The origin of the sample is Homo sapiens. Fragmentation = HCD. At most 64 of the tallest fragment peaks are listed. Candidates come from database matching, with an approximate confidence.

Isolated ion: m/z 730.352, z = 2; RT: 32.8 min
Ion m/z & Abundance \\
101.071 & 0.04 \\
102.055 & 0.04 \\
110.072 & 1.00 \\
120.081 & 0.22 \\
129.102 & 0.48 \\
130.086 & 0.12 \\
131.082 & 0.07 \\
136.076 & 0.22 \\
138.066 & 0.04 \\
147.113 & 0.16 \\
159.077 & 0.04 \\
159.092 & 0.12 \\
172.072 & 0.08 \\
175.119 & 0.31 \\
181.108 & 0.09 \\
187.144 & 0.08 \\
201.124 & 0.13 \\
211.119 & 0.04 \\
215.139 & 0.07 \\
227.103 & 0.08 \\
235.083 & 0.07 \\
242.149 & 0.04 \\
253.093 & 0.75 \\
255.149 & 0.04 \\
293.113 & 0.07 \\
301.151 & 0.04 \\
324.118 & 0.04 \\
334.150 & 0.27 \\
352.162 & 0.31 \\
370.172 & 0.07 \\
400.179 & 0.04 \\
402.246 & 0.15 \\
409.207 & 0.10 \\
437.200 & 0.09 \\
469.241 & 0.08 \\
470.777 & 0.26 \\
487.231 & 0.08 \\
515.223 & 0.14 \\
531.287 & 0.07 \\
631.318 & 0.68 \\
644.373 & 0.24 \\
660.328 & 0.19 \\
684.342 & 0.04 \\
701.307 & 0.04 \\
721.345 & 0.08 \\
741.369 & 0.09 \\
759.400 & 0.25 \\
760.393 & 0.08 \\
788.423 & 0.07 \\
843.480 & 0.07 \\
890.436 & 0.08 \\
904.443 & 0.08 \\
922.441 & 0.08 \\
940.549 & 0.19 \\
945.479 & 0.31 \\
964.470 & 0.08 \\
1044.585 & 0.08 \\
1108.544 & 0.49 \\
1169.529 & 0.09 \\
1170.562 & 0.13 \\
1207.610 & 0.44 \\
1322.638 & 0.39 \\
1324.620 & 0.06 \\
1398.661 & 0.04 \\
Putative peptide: HDVYWDIEGAVR (firm)
Mods: none; Formula: C66H94N18O20; Calculated monoisotopic mass: 1458.6892 Da; Explained intensity: 55%; Bond coverage: 9 of 11; Protein: GPI-anchor transamidase component PIGS (PIGS, Q96S52); Position in protein: 241-252; Species: Homo sapiens; Neutral mass: 1458.689 Da
Identified fragments:
mz,ion
175.12,y1
402.25,y4
531.29,y5
644.37,y6
759.40,y7
945.48,y8
1108.54,y9
1207.61,y10
1322.64,y11
253.09,b2
352.16,b3
515.22,b4
701.31,b5
235.08,b2-H2O
334.15,b3-H2O
487.23,a4
721.35,precursor-H2O++
102.06,E immonium
110.07,H immonium
136.08,Y immonium
159.09,W immonium